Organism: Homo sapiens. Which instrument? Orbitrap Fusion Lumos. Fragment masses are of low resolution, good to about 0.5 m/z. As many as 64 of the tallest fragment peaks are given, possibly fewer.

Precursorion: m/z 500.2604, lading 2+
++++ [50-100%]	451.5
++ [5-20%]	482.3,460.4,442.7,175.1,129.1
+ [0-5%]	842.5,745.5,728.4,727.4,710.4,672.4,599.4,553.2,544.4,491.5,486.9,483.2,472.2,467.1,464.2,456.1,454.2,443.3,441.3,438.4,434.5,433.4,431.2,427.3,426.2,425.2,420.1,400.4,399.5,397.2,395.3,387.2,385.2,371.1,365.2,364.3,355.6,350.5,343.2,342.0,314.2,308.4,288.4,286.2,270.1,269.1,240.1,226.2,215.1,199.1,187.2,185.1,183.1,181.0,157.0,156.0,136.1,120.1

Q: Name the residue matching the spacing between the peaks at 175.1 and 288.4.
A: The gap amounts to 113.3; the matching residue is leucine or isoleucine (L/I) at residue mass 113.1.

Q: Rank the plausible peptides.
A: RLNFT(+79.97)LR (confidence 99%)

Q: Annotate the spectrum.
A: 120.1 is imm. F | 129.1 is a1 | 175.1 is y1 | 288.4 is y2 | 451.5 is precursor-98(2+) | 599.4 is y4-17 | 727.4 is b6-98

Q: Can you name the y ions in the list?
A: y1 and y2.